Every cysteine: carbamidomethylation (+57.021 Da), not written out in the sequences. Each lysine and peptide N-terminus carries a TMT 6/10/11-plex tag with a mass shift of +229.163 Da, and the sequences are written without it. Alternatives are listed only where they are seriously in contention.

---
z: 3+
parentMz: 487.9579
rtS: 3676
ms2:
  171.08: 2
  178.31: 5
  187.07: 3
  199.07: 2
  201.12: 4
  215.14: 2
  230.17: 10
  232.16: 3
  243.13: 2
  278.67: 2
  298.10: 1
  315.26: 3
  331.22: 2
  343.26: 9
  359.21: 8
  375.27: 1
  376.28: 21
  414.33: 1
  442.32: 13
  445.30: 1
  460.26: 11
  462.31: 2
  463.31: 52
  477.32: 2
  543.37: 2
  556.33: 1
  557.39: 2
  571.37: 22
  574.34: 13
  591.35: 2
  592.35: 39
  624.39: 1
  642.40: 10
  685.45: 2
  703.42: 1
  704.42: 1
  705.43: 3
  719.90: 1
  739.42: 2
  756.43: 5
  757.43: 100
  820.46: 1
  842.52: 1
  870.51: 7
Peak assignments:
- y1, 376.28
- y2, 463.31
- y2(2+), 232.16
- y3, 592.35
- y4, 705.43
- y5, 820.46
- b1, 343.26
- b2, 442.32
- b3, 571.37
- b4, 642.40
- b5, 757.43
- b6, 870.51
- y2-H2O, 445.30
- y3-H2O, 574.34
- b4-H2O, 624.39
- b5-H2O, 739.42
- a1, 315.26
- a2, 414.33
- a3, 543.37
- a6, 842.52
- internal-AD, 187.07
- internal-IE-CO, 215.14
- internal-IE, 243.13
- cleaved tag, 230.17
Likeliest peptide: LVEADIESK - 0.99
Modifications: only the fixed ones; Elemental formula: C59[13C]8H114N12[15N]2O21; Calculated mass: 1460.8492 Da; Mass error: +1.8 ppm; Explained intensity: 85%; Cleavages seen: 8 of 8; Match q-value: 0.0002; Observed mass: 1460.852 Da

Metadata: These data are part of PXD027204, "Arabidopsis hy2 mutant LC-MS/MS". The sample is from Arabidopsis thaliana. Recorded for this sample: strain: Col-4; material: seedlings; genotype: wild type; medium: half-strength Murashige and Skoog, 1% sucrose, agar; fraction: 5. Digested with trypsin. Acquisition details: instrument Orbitrap Fusion Lumos, fragmentation HCD.